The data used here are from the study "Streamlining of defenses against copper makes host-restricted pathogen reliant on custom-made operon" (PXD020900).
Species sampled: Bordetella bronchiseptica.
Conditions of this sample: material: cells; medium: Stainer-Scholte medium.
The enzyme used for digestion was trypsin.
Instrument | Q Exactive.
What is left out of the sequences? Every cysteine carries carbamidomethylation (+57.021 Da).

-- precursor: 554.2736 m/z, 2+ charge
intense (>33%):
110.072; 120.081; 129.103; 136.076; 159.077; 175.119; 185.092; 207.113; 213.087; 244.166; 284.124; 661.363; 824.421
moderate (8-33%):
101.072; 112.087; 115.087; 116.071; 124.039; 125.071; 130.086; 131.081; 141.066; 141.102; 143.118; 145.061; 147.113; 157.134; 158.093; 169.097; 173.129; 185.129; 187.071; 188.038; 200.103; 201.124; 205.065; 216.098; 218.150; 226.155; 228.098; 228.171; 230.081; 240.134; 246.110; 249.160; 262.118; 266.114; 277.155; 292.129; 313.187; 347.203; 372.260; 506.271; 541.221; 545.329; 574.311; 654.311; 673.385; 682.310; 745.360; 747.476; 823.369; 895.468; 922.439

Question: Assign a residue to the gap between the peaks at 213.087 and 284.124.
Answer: Delta = 71.037; match: alanine (A) (residue mass 71.037).

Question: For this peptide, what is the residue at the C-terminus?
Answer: Arginine, written R.

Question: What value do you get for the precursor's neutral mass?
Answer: The value is 1106.533 Da, the product of (m/z − 1.00728) and 2.

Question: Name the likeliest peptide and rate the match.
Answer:
* DPAYSQVTAR (confidence 99%)

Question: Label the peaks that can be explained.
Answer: 101.072 immonium Q; 112.087 immonium R-17; 136.076 immonium Y; 158.093 y(1)-17; 175.119 y(1); 185.092 a(2); 213.087 b(2); 266.114 b(3)-18; 284.124 b(3); 347.203 y(3); 661.363 y(6); 824.421 y(7); 895.468 y(8)

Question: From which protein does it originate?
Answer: Ribonucleoside-diphosphate reductase (L490_4198, A0ABR4RHX3), residues 221 to 230.

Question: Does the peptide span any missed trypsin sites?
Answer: No.

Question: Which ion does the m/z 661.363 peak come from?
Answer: The ion y(6) gives the peak at m/z 661.363; it corresponds to the last 6 residues (SQVTAR), charge 1+.